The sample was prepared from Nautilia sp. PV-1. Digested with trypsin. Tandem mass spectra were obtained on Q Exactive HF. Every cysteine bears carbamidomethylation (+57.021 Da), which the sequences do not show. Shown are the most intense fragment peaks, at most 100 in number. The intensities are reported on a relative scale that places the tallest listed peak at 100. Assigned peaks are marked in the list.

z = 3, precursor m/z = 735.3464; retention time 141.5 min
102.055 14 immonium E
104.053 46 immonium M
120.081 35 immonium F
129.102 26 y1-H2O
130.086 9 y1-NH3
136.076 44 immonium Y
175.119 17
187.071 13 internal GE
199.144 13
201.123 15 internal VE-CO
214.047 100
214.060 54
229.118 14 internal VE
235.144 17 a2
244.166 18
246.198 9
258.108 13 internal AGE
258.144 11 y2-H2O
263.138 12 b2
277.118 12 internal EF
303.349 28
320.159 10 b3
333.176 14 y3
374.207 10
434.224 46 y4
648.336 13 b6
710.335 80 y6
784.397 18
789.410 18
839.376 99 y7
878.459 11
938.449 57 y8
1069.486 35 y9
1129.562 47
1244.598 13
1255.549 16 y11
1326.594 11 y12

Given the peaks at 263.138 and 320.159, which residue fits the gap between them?
The spacing of 57.021 matches glycine (G), whose residue mass is 57.021.

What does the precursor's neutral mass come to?
First m/z − 1.00728, then × 3: 2203.017 Da.

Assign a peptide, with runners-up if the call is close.
VYGLTNVMAGEMVEFETGEK, confident